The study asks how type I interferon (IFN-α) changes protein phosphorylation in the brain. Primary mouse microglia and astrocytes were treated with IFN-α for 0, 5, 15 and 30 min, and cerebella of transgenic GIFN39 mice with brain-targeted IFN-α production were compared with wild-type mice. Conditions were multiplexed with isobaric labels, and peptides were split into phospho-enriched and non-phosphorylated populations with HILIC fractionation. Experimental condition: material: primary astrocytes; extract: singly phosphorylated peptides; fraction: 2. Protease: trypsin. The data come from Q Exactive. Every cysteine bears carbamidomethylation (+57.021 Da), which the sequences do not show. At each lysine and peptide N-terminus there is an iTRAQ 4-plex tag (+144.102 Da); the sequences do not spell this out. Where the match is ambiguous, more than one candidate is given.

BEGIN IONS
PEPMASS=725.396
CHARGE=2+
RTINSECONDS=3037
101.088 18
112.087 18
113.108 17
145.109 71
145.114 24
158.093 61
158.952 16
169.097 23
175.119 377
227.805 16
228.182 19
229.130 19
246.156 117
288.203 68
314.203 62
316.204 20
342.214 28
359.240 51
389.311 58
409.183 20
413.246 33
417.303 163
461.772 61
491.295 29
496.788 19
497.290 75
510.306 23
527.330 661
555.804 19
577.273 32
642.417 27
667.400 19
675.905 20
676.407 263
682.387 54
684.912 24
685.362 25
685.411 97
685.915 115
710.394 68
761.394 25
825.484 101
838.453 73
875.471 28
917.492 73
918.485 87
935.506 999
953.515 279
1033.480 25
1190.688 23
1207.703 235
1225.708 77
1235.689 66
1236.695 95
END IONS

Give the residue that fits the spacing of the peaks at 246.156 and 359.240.
The gap equals 113.084 and corresponds to leucine or isoleucine (L/I), which has a residue mass of 113.084.

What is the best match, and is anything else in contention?
KPGAGGS[+79.9663]PALAR
Certainty: 99%

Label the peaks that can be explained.
112.09 immonium R-17, 145.11 tag ion, 158.09 y1-17, 169.10 internal-PA, 175.12 y1, 229.13 y2-17, 246.16 y2, 342.21 y3-17, 359.24 y3, 389.31 a1, 413.25 y4-17, 417.30 b1, 461.77 b8-98^2+, 497.29 b9-98^2+, 510.31 y5-17, 527.33 y5, 642.42 b4, 676.41 parent-98^2+, 710.39 y8-98, 825.48 b7-98, 838.45 y10-98, 935.51 y11-98, 1033.48 y11

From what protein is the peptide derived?
MAP7 domain-containing protein 1 (Map7d1, A2AJI0), residues 395 to 406.

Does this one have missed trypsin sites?
None.

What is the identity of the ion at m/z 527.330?
m/z 527.330 corresponds to y5, i.e. the last 5 residues (PALAR), charge 1+.